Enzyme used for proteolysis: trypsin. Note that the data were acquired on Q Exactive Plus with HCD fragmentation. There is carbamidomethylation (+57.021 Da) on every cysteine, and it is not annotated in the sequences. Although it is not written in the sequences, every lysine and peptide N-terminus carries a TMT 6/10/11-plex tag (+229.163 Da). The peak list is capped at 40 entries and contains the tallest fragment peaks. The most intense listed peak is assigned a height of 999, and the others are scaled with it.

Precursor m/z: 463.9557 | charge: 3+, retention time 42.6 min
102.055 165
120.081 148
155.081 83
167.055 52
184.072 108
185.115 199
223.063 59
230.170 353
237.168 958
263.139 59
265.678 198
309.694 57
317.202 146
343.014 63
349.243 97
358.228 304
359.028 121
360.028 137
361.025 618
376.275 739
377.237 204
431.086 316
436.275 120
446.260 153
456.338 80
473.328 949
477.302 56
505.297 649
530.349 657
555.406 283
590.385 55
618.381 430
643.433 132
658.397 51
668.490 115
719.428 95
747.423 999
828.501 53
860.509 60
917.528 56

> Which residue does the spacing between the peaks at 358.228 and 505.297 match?
The spacing comes out at 147.069. That corresponds to phenylalanine (F), residue mass 147.068.

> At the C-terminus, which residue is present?
Lysine, K.

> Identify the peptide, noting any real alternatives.
QFLELGPK
Conf.: 99%
Runners-up: none

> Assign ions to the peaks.
immonium E 102.055
immonium F 120.081
int(GP) 155.081
cleaved tag 230.170
y2++ 237.168
y3++ 265.678
b1+ 358.228
y1+ 376.275
y2+ 473.328
a2+ 477.302
b2+ 505.297
y3+ 530.349
a3+ 590.385
b3+ 618.381
y4+ 643.433
a4+ 719.428
b4+ 747.423
b5+ 860.509
b6+ 917.528

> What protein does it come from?
Malonyl CoA-acyl carrier protein transacylase (E8L03_00730, A0ABX6NAB1), residues 277 to 284 (not unique: other genes encoding it, 1).